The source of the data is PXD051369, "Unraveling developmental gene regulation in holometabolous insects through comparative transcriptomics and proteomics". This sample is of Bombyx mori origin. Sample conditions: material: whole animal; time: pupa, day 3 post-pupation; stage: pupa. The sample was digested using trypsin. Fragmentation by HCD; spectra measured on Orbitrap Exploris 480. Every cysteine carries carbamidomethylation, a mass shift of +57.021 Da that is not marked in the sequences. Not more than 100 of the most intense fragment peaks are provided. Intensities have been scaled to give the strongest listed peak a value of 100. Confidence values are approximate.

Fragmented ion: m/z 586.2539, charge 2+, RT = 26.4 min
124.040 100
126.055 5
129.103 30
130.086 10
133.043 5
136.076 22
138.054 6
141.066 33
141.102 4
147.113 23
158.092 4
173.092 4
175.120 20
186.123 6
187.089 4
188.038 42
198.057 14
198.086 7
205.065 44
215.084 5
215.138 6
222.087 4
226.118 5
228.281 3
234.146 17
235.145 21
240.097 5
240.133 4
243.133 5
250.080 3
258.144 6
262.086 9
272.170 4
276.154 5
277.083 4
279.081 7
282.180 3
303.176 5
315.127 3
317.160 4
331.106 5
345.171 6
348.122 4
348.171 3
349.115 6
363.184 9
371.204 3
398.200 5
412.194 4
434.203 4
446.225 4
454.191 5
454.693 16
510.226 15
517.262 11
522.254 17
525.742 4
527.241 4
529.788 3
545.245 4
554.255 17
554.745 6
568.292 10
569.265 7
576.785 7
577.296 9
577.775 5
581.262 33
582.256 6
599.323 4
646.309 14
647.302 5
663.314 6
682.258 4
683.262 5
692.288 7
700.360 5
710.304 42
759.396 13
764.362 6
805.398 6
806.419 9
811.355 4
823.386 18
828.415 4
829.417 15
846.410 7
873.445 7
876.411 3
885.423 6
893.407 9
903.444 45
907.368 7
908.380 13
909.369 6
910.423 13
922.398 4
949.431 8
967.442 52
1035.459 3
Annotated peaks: 147.11 y1 +K, 234.15 y2 +S, 363.18 y3 +E, 510.23 y4 +M[+15.9949], 581.26 y5 +A, 710.30 y6 +E, 823.39 y7 +L, 412.19 y7++, 910.42 y8 +S, 967.44 y9 +G, 205.07 b2 +GM[+15.9949], 262.09 b3 +G, 349.12 b4 +S, 129.10 y1-H2O, 130.09 y1-NH3, 446.23 y4-CH4SO, 517.26 y5-CH4SO, 646.31 y6-CH4SO, 692.29 y6-H2O, 903.44 y9-CH4SO, 949.43 y9-H2O, 141.07 b2-CH4SO, 198.09 b3-CH4SO, 331.11 b4-H2O, 554.26 p-CH4SO++, 240.13 internal GSL-H2O, 258.14 internal GSL, 348.12 internal EAM[+15.9949]
Best hit: GM[+15.9949]GSLEAM[+15.9949]ESK
Confidence: 99%
Close rivals: none
Elemental formula: C45H78N12O20S2 | Calculated monoisotopic mass: 1170.4897 Da | Precursor error: +3.0 ppm | Share of listed intensity explained: 45% | Cleavages seen: 9 of 10 | Residues the ladder does not order: G1-M2